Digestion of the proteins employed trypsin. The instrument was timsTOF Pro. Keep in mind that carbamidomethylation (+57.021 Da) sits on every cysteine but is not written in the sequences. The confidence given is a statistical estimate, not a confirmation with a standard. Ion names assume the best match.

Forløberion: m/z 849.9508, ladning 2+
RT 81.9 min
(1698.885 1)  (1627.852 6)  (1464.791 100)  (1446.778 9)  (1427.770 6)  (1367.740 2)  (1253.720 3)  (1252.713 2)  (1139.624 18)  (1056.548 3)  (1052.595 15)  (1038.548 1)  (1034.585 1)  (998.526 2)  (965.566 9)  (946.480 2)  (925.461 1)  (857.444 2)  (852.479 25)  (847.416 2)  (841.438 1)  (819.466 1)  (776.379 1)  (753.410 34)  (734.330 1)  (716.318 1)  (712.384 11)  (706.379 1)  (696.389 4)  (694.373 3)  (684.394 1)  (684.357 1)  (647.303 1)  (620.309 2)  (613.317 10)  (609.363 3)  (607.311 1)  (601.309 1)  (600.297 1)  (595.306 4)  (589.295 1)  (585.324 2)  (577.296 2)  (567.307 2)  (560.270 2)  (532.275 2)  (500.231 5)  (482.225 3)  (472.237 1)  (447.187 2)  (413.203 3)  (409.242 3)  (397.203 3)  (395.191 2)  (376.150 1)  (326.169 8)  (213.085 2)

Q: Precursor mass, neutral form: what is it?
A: 1697.887 Da [(m/z − 1.00728) × 2].

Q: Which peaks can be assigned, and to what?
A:
- PD internal, 213.085
- PDL internal, 326.169
- YPD internal, 376.150
- y3, 409.242
- PDLS internal, 413.203
- b4, 447.187
- PDLSS internal, 500.231
- a5, 532.275
- b5, 560.270
- y5, 609.363
- PDLSSL internal, 613.317
- b6, 647.303
- y6, 696.389
- b7-H2O, 716.318
- b7, 734.330
- y7, 753.410
- prec-NH3++, 841.438
- b8, 847.416
- y8, 852.479
- b9, 946.480
- y9, 965.566
- y10-H2O, 1034.585
- y10, 1052.595
- y11, 1139.624
- y12, 1252.713
- y12 13C, 1253.720
- y13, 1367.740
- y14-H2O, 1446.778
- y14, 1464.791
- y15, 1627.852
- prec, 1698.885

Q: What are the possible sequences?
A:
1. AYPDLSSLVGSSIYVK 0.99